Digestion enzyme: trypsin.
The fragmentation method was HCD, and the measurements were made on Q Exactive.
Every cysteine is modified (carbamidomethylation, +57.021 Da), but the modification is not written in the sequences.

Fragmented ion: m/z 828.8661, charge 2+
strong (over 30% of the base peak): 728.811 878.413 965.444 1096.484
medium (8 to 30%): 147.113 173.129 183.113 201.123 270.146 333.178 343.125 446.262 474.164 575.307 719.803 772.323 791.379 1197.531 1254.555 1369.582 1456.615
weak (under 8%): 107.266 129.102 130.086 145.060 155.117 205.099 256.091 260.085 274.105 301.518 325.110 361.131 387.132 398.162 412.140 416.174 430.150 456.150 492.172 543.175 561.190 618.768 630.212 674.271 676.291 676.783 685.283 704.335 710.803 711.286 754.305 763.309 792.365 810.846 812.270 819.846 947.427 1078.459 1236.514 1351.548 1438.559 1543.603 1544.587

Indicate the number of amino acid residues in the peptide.
The peptide has 16 residues.

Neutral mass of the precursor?
Taking the proton mass 1.00728 off the m/z and then multiplying by 2 gives 1655.718 Da.

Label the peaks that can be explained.
129.102	y1-H2O
130.086	y1-NH3
147.113	y1
173.129	a2
183.113	b2-H2O
201.123	b2
256.091	internal N(+0.98)GT-H2O
270.146	b3-H2O
274.105	internal N(+0.98)GT
333.178	y3
446.262	y4
575.307	y5
676.291	y13-H2O++
676.783	y13-NH3++
719.803	y14-H2O++
728.811	y14++
772.323	y15++
791.379	y7
878.413	y8
947.427	y9-H2O
965.444	y9
1096.484	y10
1197.531	y11
1254.555	y12
1369.582	y13
1456.615	y14

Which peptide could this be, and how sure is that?
LSSN(+0.98)GTMSSSEELGEK
Probability correct: 99%